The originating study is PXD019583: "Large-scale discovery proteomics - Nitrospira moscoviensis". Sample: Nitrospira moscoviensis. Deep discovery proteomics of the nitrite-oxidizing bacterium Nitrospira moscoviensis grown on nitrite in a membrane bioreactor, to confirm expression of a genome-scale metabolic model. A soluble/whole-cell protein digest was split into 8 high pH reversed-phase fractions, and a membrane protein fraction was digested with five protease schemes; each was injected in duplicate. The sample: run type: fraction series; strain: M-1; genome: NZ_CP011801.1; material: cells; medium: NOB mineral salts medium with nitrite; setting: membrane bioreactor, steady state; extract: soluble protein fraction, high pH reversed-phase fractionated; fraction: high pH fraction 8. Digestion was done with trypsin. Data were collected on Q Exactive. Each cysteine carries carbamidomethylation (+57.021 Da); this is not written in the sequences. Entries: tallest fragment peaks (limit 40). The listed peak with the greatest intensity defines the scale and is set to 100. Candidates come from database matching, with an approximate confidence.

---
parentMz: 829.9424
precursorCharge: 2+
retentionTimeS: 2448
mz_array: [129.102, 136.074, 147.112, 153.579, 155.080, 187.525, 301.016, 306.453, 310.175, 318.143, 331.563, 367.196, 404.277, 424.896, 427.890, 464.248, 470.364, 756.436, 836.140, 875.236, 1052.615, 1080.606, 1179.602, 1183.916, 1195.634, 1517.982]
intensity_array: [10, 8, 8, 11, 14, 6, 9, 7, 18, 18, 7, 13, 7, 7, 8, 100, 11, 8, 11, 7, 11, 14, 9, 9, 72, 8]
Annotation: y1 +K = 147.112 | y2 +Y = 310.175 | y3 +G = 367.196 | y4 +P = 464.248 | b8 = 756.436 | b11 +PQV = 1080.606 | b12 +D = 1195.634 | y1-H2O = 129.102 | a11 = 1052.615 | internal GP = 155.080 | internal PGY = 318.143 | imm(Y) = 136.074
Ranking:
1. RGLIASTGPQVDPGYK [probable, 90%]
Modified residues: none; Formula: C73H119N21O23; Calculated mass: 1657.8788 Da; Explained intensity: 72%; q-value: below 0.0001; Measured neutral mass: 1657.870 Da; Residues whose order the peaks leave open: R1-G8, P9-V11